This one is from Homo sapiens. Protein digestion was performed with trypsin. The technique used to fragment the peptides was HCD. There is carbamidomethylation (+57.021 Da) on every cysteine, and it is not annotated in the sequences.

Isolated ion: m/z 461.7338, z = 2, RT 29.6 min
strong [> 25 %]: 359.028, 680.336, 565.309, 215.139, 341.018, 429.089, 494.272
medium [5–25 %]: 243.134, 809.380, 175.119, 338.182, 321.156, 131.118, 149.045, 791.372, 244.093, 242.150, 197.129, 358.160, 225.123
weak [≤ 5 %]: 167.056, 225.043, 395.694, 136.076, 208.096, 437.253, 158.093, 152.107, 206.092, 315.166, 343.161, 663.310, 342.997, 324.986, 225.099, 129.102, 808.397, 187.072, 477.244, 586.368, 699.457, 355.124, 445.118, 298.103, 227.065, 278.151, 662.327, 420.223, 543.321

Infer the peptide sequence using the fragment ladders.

Given a precursor m/z of 461.7338 and a charge of 2+, the neutral mass equals 921.453 Da.

Stepping through the y ions from the C-terminus, beginning from water plus a proton (19.018):
y1 175.119: +156.101 = R
y2 338.182: +163.063 = Y
y3 437.253: +99.071 = V
y4 494.272: +57.019 = G
y5 565.309: +71.037 = A
y6 680.336: +115.027 = D
y7 809.380: +129.044 = a mass that would fit E
Mass difference, last y ion to MH+: 113.08 = L/I

b series, read from the N-terminus, beginning at a proton (1.007):
b2 243.134: +242.127 = tentatively E + L/I, or K + N, order unknown
b3 358.160: +115.026 = D

Sequence with mass gaps: L[129.044 Da]DAGVYR. L stands for leucine or isoleucine, which have the same mass.

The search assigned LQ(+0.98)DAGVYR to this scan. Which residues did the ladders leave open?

- Q(+0.98): calculated 129.043, observed 129.044
Whole peptide: calculated 921.456 Da, measured 921.453.

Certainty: 99%
Peak assignments: 136.076 -> immonium Y, 158.093 -> y1-NH3, 175.119 -> y1, 187.072 -> internal DA, 215.139 -> a2, 225.123 -> b2-H2O, 243.134 -> b2, 244.093 -> internal DAG, 321.156 -> y2-NH3, 338.182 -> y2, 343.161 -> internal DAGV, 358.160 -> b3, 420.223 -> y3-NH3, 437.253 -> y3, 477.244 -> y4-NH3, 494.272 -> y4, 565.309 -> y5, 662.327 -> y6-H2O, 663.310 -> y6-NH3, 680.336 -> y6, 791.372 -> y7-H2O, 809.380 -> y7